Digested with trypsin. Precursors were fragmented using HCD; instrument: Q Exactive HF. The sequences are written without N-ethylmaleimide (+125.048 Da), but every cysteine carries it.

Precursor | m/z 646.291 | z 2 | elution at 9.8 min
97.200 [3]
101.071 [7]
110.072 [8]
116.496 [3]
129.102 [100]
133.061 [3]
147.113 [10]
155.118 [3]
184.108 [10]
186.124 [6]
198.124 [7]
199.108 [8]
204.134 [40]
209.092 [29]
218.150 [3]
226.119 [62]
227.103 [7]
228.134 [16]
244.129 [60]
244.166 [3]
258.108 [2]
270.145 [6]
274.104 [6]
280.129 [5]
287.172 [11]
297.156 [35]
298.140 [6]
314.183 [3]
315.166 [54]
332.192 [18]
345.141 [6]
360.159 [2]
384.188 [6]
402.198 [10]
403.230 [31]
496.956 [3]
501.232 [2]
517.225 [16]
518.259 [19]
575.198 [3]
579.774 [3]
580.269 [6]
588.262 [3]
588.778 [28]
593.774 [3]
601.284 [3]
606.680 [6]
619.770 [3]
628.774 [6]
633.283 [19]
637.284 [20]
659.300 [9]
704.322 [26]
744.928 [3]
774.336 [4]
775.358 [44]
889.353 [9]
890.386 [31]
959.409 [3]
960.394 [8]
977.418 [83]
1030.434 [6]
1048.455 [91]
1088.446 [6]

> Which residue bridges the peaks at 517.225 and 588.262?
They sit 71.037 apart, and that matches alanine (A) (residue mass 71.037).

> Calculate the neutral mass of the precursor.
1290.567 Da, from (m/z − 1.00728) × 2.

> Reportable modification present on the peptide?
Modifications to report: none.

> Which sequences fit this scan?
  DKASDAADDAQGK [0.99]

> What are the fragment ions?
147.113 y1 | 204.134 y2 | 332.192 y3 | 403.230 y4 | 518.259 y5 | 633.283 y6 | 704.322 y7 | 775.358 y8 | 890.386 y9 | 977.418 y10 | 1048.455 y11 | 588.778 y12(2+) | 244.129 b2 | 315.166 b3 | 402.198 b4 | 517.225 b5 | 588.262 b6 | 659.300 b7 | 889.353 b9 | 960.394 b10 | 1088.446 b11 | 129.102 y1-18 | 186.124 y2-18 | 314.183 y3-18 | 501.232 y5-17 | 959.409 y10-18 | 579.774 y12-18(2+) | 580.269 y12-17(2+) | 226.119 b2-18 | 227.103 b2-17 | 297.156 b3-18 | 298.140 b3-17 | 384.188 b4-18 | 287.172 a3 | 637.284 prec-18(2+) | 258.108 internal DAA | 274.104 internal ASD | 345.141 internal ASDA | 101.071 Imm-Q

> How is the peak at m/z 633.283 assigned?
Ion: y6. m/z: 633.283. Corresponds to the last 6 residues (DDAQGK), charge 1+.

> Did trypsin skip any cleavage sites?
1, namely after K2.

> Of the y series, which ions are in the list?
y1, y2, y3, y4, y5, y6, y7, y8, y9, y10, y11 and y12.

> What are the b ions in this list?
b2, b3, b4, b5, b6, b7, b9, b10 and b11.